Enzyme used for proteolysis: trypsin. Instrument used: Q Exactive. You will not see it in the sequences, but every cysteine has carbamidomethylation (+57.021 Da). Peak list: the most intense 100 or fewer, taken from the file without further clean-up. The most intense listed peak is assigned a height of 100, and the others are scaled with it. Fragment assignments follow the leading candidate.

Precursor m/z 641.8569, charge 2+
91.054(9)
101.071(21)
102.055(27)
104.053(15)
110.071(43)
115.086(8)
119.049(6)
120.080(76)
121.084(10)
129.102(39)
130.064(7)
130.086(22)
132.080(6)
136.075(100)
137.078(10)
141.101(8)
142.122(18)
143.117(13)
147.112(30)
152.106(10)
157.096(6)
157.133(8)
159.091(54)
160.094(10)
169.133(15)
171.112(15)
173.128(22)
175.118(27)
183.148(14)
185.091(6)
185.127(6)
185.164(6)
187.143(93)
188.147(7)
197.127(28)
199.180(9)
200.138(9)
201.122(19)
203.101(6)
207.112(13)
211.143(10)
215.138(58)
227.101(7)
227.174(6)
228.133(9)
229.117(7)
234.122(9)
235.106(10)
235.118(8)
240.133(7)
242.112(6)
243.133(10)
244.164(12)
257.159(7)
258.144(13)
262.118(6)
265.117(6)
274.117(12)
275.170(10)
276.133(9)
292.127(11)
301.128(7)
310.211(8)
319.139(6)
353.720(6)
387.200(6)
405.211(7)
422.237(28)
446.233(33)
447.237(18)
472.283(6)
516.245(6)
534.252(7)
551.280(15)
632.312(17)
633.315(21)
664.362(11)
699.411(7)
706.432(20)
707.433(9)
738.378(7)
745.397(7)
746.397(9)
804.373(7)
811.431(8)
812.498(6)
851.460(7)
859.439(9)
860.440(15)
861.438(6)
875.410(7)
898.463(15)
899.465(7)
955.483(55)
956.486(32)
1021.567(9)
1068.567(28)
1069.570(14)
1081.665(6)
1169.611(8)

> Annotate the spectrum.
m/z 147.112: y1
m/z 275.170: y2
m/z 422.237: y3
m/z 551.280: y4
m/z 664.362: y5
m/z 811.431: y6
m/z 898.463: y7
m/z 955.483: y8
m/z 1068.567: y9
m/z 1169.611: y10
m/z 215.138: b2
m/z 129.102: y1-18
m/z 130.086: y1-17
m/z 257.159: y2-18
m/z 258.144: y2-17
m/z 405.211: y3-17
m/z 534.252: y4-17
m/z 197.127: b2-18
m/z 310.211: b3-18
m/z 187.143: a2
m/z 274.117: int GSF-18
m/z 292.127: int GSF
m/z 101.071: imm. Q
m/z 102.055: imm. E
m/z 120.080: imm. F
m/z 121.084: imm. F M+1
m/z 188.147: a2 M+1
m/z 899.465: y7 M+1
m/z 956.486: y8 M+1
m/z 1069.570: y9 M+1

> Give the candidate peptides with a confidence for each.
#1 LTIGSFLEFQK: 0.99

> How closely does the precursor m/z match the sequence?
The m/z calculates to 641.8557, so the error is +1.8 ppm.

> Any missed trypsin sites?
None.

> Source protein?
Calcium uptake protein 1, mitochondrial (MICU1, A0A671YSS3), residues 305 to 315.

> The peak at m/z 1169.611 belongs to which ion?
m/z 1169.611 is labelled y10, which refers to the last 10 residues (TIGSFLEFQK), charge 1+.